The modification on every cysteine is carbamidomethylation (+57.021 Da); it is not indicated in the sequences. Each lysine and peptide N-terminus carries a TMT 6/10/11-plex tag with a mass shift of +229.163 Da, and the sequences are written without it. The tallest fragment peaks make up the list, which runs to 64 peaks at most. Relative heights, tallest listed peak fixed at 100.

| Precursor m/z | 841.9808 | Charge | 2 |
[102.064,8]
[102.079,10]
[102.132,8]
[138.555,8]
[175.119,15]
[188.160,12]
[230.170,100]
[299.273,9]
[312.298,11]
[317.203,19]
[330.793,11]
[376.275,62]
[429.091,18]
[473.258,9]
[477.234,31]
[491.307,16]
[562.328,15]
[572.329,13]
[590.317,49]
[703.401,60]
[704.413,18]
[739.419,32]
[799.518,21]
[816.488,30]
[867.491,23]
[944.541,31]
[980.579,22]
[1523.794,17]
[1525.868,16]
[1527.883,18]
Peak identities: y1 +K = 376.275, y2 +D = 491.307, y4 +FT = 739.419, y5 +Q = 867.491, b1 +S = 317.203, b2 +C = 477.234, b3 +L = 590.317, b4 +L = 703.401, b5 +L = 816.488, b6 +Q = 944.541, a3 = 562.328, whole tag = 230.170
Potential peptides:
  SCLLLQFTDK (99%)
PTMs: only the fixed ones; Calculated mass: 1681.9479 Da; Precursor error: -0.5 ppm; Matched intensity: 66%; Cleavages seen: 8 of 9; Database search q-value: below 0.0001; Measured neutral mass: 1681.947 Da; Residues whose order the peaks leave open: F7-T8

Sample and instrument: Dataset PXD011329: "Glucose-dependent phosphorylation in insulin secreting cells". Origin (species): Rattus norvegicus. The sample: strain: INS-1E; material: cell lysate; medium: Krebs-Ringer bicarbonate HEPES buffer; multiplexed conditions: high glucose 16.7 mM and low glucose 2.5 mM at 5, 30 and 60 min. The protease here was trypsin. Acquisition instrument: LTQ Orbitrap Elite.